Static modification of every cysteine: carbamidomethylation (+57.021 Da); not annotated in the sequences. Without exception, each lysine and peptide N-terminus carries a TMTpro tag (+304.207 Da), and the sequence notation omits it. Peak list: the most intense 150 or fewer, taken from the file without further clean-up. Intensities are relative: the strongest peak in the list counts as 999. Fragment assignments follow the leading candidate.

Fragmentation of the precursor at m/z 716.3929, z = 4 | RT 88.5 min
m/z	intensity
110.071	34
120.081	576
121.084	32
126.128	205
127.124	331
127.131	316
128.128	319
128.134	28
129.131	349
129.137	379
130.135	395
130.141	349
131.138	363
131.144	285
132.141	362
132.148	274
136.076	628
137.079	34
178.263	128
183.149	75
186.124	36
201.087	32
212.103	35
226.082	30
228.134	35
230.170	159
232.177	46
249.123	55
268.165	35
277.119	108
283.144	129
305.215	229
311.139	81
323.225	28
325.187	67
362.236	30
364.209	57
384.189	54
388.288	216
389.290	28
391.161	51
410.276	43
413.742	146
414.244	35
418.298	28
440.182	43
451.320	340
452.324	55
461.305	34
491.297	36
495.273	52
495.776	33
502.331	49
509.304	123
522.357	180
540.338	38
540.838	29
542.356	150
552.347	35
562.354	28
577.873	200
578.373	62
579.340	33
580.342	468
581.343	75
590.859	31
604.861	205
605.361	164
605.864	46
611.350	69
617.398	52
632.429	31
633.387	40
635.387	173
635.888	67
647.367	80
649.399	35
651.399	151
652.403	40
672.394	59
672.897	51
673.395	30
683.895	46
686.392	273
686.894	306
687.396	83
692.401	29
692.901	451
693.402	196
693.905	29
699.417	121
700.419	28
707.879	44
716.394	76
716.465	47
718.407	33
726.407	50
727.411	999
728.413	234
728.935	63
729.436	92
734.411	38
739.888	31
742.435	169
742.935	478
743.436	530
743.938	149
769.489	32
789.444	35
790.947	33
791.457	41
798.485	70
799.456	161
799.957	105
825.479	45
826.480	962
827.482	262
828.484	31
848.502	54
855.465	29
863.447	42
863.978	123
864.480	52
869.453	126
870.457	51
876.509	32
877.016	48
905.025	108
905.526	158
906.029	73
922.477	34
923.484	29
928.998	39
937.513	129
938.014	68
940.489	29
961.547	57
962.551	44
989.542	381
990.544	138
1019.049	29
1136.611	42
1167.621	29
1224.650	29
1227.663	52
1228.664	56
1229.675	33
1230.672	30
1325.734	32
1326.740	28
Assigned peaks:
727.411: b(4)
826.480: b(5)
136.076: Y immonium
120.081: F immonium
580.342: b(3)
692.901: y(7)(2+)
130.135: tag reporter
989.542: b(6)
129.137: tag reporter
131.138: tag reporter
132.141: tag reporter
129.131: tag reporter
130.141: tag reporter
451.320: y(1)
127.124: tag reporter
128.128: tag reporter
127.131: tag reporter
131.144: tag reporter
132.148: tag reporter
827.482: b(5)+i
728.413: b(4)+i
305.215: intact tag
126.128: tag reporter
577.873: y(5)(2+)
693.402: y(7)(2+)+i
522.357: y(2)
635.387: y(6)(2+)
742.435: y(8)(2+)
799.456: y(9)(2+)
651.399: y(3)
542.356: y(4)(2+)
990.544: b(6)+i
937.513: y(11)(2+)
283.144: int. YF-28
509.304: b(2)
863.978: y(10)(2+)
699.417: a(4)
277.119: int. FE
799.957: y(9)(2+)+i
311.139: int. YF
716.394: prec(4+)
581.343: b(3)+i
798.485: a(5)
938.014: y(11)(2+)+i
635.888: y(6)(2+)+i
578.373: y(5)(2+)+i
961.547: a(6)
452.324: y(1)+i
249.123: int. FE-28
864.480: y(10)(2+)+i
391.161: int. FEN
683.895: y(7)-18(2+)
962.551: a(6)+i
440.182: int. YFE
1136.611: b(7)
633.387: y(3)-18
652.403: y(3)+i
928.998: y(11)-17(2+)
491.297: b(2)-18
552.347: a(3)
137.079: Y immonium+i
790.947: y(9)-17(2+)
121.084: F immonium+i
201.087: int. EA
828.484: b(5)+2i
362.236: b(1)
855.465: y(10)-17(2+)
693.905: y(7)(2+)+2i
1019.049: y(12)(2+)
562.354: int. KE
700.419: a(4)+i
128.134: tag reporter
First choice: GFAFVYFENVDDAKEAK - confident, 99%
Mods: only the fixed ones
Elemental formula: C115[13C]21H203N23[15N]6O37
Theoretical neutral mass: 2861.5421 Da
Precursor mass error: +0.1 ppm
Intensity explained: 69%
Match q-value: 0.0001
Protein match: Transformer-2 protein homolog beta (Tra2b, P62996)

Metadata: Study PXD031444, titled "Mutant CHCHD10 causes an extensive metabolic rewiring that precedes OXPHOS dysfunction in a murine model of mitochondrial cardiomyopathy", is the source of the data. Origin (species): Mus musculus. Enzyme: trypsin. The instrument was Orbitrap Fusion Lumos, and the fragmentation method was HCD.